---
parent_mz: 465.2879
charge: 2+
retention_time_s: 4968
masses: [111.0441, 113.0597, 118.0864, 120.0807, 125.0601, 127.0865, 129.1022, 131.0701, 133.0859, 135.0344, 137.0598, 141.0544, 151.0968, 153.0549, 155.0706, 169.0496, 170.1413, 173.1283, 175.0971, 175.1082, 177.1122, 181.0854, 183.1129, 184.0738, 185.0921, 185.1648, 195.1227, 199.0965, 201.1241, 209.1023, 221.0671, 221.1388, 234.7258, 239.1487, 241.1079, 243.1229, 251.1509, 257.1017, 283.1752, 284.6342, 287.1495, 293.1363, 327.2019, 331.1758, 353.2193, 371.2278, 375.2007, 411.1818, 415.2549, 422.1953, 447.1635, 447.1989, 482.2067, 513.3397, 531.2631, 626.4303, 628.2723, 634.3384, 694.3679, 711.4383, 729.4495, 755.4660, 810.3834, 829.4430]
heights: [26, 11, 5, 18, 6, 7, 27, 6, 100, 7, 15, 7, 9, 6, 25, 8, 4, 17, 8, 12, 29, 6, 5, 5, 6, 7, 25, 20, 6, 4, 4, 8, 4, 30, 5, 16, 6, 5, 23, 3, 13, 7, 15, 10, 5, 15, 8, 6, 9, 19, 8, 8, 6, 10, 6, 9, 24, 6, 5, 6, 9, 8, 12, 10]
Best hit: SLKLALEGV
Confidence: 0.90
Close rivals: none
Chemical formula: C42H76N10O13; Calculated mass: 928.5593 Da; Error: +2.1 ppm; Explained intensity: 11%; Bond coverage: 5 of 8; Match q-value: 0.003; Source protein: Microtubule-associated protein RP/EB family member 2 (MAPRE2, Q15555)
What each peak is:
- a2+, 173.13
- y2+, 175.11
- b5+, 513.34
- b6+, 626.43
- y7+, 729.45
- b7+, 755.47
- y7-H2O+, 711.44
- b2+, 201.12
- y1+, 118.09
- b2-H2O+, 183.11

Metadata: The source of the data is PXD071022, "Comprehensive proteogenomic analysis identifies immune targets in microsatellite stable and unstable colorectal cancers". Biological source: Homo sapiens. Conditions of this sample: material: primary tumor tissue (colon); clinical group: colorectal adenocarcinoma; extract: HLA class I peptides (W6/32 immunoprecipitation). Measurement was carried out with no protease digestion. Instrument used: Orbitrap Ascend.